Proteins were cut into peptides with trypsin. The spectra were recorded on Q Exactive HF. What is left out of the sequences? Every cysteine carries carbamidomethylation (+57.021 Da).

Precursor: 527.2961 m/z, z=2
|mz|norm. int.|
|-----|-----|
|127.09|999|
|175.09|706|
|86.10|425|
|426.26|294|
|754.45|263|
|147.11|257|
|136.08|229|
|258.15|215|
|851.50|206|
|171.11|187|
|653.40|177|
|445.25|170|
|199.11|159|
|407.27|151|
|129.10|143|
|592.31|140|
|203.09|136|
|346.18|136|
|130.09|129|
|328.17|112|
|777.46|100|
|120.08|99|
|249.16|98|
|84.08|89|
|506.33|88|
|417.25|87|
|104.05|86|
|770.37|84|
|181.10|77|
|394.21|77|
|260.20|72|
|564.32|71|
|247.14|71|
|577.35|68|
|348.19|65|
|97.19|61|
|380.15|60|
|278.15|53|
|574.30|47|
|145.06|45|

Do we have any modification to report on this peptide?
No modification to report.

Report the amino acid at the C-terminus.
Lysine (K).

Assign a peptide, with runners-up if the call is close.
AMPTFVFIK 0.99

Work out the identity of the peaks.
a_2 175.09; imm(L/I) 86.10; y_7++ 426.26; y_6 754.45; y_1 147.11; y_7 851.50; internal PT-CO 171.11; y_5 653.40; internal PTFV 445.25; internal PT 199.11; y_3 407.27; y_1-H2O 129.10; internal PTFVF 592.31; b_2 203.09; internal PTF 346.18; y_1-NH3 130.09; internal PTF-H2O 328.17; imm(F) 120.08; imm(K-NH3) 84.08; y_4 506.33; y_7-H2O++ 417.25; imm(M) 104.05; internal PT-H2O 181.10; internal FVF 394.21; y_2 260.20; internal FV 247.14; internal TFV 348.19

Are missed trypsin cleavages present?
No site was missed.

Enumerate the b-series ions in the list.
b2.